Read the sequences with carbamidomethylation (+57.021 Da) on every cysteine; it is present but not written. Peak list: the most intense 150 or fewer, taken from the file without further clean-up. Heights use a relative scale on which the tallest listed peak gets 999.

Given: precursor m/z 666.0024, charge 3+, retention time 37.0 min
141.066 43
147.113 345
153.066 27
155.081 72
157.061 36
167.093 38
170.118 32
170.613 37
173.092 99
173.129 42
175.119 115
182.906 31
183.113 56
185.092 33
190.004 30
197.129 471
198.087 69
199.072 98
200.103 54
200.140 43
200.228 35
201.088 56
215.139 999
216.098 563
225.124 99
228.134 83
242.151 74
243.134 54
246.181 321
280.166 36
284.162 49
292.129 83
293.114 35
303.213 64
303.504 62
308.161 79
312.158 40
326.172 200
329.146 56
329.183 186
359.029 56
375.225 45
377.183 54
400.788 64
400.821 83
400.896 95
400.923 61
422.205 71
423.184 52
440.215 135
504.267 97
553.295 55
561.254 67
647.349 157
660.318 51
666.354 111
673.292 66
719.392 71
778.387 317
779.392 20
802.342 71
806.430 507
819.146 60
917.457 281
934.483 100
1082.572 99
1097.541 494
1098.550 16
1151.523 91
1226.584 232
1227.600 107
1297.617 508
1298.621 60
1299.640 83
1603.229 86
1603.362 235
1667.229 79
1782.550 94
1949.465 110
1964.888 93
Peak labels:
y(1) 147.113
y(2) 246.181
y(3) 375.225
y(4) 504.267
y(6) 719.392
y(7) 806.430
y(8) 934.483
y(9) 1097.541
y(10) 1226.584
y(11) 1297.617
b(2) 243.134
y(8)-NH3 917.457
b(2)-H2O 225.124
b(3)-H2O 326.172
b(4)-H2O 440.215
b(5)-H2O 553.295
a(2) 215.139
precursor-NH3^3 660.318
internal AE-CO 173.092
internal TN-H2O 198.087
internal QA 200.103
internal NL-CO 200.140
internal AE 201.088
internal TN 216.098
internal NL 228.134
internal LQ 242.151
internal YQ 292.129
internal EY 293.114
internal QAE 329.146
internal ITN 329.183
y(9)+i 1098.550
y(11)+i 1298.621
Ranking:
#1 EITNLQAEYQSSKEEVK, 0.99
Modified residues: none
Elemental formula: C85H138N22O33
Theoretical neutral mass: 1994.9797 Da
Matched intensity: 60%
Bonds covered: 11 of 16
Species: Schistosoma mansoni
Observed mass: 1994.985 Da
Order not fixed by the main ion series: E1-I2, T3-Q6, S12-K13

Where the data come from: Sample: Schistosoma mansoni. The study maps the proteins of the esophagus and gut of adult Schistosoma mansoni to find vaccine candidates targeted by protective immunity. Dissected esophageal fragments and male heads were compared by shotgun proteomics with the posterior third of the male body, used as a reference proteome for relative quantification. Conditions of this sample: material: esophageal fragment; time: adult, 45 days after mouse infection. Digestion: trypsin.